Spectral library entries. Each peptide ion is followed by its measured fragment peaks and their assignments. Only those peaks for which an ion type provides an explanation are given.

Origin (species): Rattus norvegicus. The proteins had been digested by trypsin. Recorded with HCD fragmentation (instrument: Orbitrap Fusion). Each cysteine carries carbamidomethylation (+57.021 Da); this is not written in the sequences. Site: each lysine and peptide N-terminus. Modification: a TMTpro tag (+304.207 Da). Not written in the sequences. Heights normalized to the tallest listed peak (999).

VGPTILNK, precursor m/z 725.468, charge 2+
256.129 61 internal-GPT
305.214 632 cleaved tag
341.218 69 internal-ILN
376.288 466 a(1)+
404.283 999 b(1)+
451.320 606 y(1)+
461.304 294 b(2)+
565.363 380 y(2)+
659.404 218 b(4)+
678.447 384 y(3)+
744.494 130 a(5)+
772.489 250 b(5)+
791.531 116 y(4)+
885.572 204 b(6)+
989.631 168 y(6)+
999.617 111 b(7)+
1029.629 50 y(7)-NH3+
1046.653 378 y(7)+
Est. probability: 99%

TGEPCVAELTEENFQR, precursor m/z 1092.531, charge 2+
175.119 265 y(1)+
258.091 93 internal-PC
286.151 79 y(2)-NH3+
305.214 333 cleaved tag
357.159 125 internal-PCV
406.262 299 b(1)+
463.283 223 b(2)+
547.262 135 y(4)-NH3+
564.288 357 y(4)+
564.331 394 a(3)+
592.326 999 b(3)+
693.331 230 y(5)+
849.410 125 b(5)+
948.478 128 b(6)+
1019.514 104 b(7)+
1036.504 260 y(8)+
1083.527 176 p-H2O++
1165.546 166 y(9)+
1236.581 139 y(10)+
1495.675 89 y(12)+
1592.734 473 y(13)+
1778.798 117 y(15)+
Est. probability: 99%

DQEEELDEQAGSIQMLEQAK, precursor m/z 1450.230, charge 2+
305.214 266 cleaved tag
420.241 870 b(1)+
451.320 999 y(1)+
520.304 105 a(2)+
522.357 779 y(2)+
548.299 210 b(2)+
633.388 186 y(3)-NH3+
649.346 87 a(3)+
650.415 507 y(3)+
677.342 345 b(3)+
761.447 95 y(4)-H2O+
778.389 143 a(4)+
779.457 417 y(4)+
806.384 441 b(4)+
892.542 399 y(5)+
907.431 193 a(5)+
935.427 668 b(5)+
1020.517 111 a(6)+
1023.583 224 y(6)+
1048.511 201 b(6)+
1151.643 179 y(7)+
1163.536 508 b(7)+
1264.725 100 y(8)+
1292.578 220 b(8)+
1408.780 109 y(10)+
1420.641 165 b(9)+
1491.672 70 b(10)+
Est. probability: 99%

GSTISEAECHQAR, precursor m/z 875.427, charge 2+
175.119 999 y(1)+
305.214 237 cleaved tag
362.236 238 b(1)+
449.268 303 b(2)+
511.273 253 y(4)+
550.315 262 b(3)+
635.404 275 a(4)+
663.399 232 b(4)+
671.304 743 y(5)+
752.855 186 b(11)++
866.423 166 p-H2O++
866.918 332 p-NH3++
871.384 547 y(7)+
879.474 222 b(6)+
1000.428 180 y(8)+
1079.554 219 b(8)+
1087.458 451 y(9)+
Est. probability: 99%

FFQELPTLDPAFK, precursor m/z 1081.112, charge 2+
199.108 36 internal-PT
276.134 44 internal-FQ
305.214 245 cleaved tag
405.177 41 internal-FQE
424.288 225 a(1)+
427.219 149 internal-PTLD
451.320 445 y(1)+
452.283 589 b(1)+
571.356 80 a(2)+
598.388 284 y(2)+
599.351 253 b(2)+
669.425 66 y(3)+
699.415 74 a(3)+
727.410 264 b(3)+
766.478 999 y(4)+
828.458 148 a(4)+
856.452 639 b(4)+
881.506 81 y(5)+
941.541 80 a(5)+
969.536 353 b(5)+
1192.689 116 y(8)+
1193.692 156 y(8)+ M+1
1395.749 47 b(9)+
Est. probability: 99%